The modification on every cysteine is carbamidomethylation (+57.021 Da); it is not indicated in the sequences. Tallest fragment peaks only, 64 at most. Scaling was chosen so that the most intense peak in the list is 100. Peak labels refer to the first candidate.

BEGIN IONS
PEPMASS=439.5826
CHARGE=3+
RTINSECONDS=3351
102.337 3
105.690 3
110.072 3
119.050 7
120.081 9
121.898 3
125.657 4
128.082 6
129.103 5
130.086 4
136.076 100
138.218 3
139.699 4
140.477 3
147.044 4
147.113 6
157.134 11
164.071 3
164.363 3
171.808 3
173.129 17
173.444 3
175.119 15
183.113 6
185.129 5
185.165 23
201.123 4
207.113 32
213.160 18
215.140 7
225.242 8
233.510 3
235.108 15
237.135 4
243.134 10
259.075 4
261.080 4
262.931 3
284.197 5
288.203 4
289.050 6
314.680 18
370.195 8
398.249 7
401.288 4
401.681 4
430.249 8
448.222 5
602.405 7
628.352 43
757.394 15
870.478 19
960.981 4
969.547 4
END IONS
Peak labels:
m/z 175.119: y1
m/z 628.352: y5
m/z 314.680: y5++
m/z 757.394: y6
m/z 870.478: y7
m/z 969.547: y8
m/z 235.108: b2
m/z 370.195: y6-H2O++
m/z 207.113: a2
m/z 157.134: internal-AL-CO
m/z 185.129: internal-AL
m/z 185.165: internal-LV-CO
m/z 213.160: internal-LV
m/z 215.140: internal-LE-CO
m/z 243.134: internal-LE
m/z 284.197: internal-ALV
m/z 136.076: immonium Y
ID: YALVLEPNNKR - secure
Modified residues: none | Error: +0.9 ppm | Explained intensity: 66% | Backbone bonds with an ion: 6 of 10 | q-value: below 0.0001 | Residues whose order the peaks leave open: Y1-A2, P7-K10

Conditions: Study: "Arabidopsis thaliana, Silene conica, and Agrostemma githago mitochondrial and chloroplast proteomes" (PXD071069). Recorded for this sample: organism: Arabidopsis thaliana; strain: Col-0; material: purified chloroplasts from rosette leaves; time: about 9 weeks after sowing; medium: potting mix, short day (10 h light); extract: PreOmics iST lysis, S-trap tryptic digest. Proteins were proteolysed with trypsin. Acquisition: HCD on Q Exactive HF.